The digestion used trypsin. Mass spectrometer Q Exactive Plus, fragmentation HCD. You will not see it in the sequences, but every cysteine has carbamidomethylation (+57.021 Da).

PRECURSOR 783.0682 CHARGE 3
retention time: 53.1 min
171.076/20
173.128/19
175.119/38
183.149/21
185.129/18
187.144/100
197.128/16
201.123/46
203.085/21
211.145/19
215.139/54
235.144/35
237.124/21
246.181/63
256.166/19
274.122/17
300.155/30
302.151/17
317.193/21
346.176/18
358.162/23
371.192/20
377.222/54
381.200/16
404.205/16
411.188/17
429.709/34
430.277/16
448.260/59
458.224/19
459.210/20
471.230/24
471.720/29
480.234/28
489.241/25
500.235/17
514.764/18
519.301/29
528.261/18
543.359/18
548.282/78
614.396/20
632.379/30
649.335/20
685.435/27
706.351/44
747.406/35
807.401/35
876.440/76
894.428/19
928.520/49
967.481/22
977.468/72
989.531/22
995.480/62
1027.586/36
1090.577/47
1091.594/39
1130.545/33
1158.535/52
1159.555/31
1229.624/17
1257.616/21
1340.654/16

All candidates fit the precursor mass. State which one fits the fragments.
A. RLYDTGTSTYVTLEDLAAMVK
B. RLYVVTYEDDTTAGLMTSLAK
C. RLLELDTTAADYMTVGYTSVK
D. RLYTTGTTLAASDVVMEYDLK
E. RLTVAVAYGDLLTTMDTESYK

A, peptide RLYDTGTSTYVTLEDLAAMVK. The counts of b and y ions that match are 18 for A, 1 for B, 1 for C, 1 for D and 0 for E.

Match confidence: very strong, 99%
Peak labels: 173.128: int. VT-CO | 185.129: int. LA | 187.144: int. TL-CO | 197.128: int. TL-H2O | 201.123: int. VT | 203.085: int. AM | 215.139: int. TL | 246.181: y2 | 256.166: int. LAA | 274.122: int. AAM | 300.155: int. DLA | 302.151: int. AMV | 358.162: int. LED | 371.192: int. DLAA | 377.222: y3 | 404.205: b7^2+ | 448.260: y4 | 459.210: int. TLED | 489.241: b9-H2O^2+ | 519.301: y5 | 548.282: b4 | 632.379: y6 | 649.335: b5 | 706.351: b6 | 747.406: y7 | 807.401: b7 | 876.440: y8 | 894.428: b8 | 967.481: a9 | 977.468: b9-H2O | 989.531: y9 | 995.480: b9 | 1090.577: y10 | 1130.545: a10 | 1158.535: b10 | 1257.616: b11 | 1340.654: b12-H2O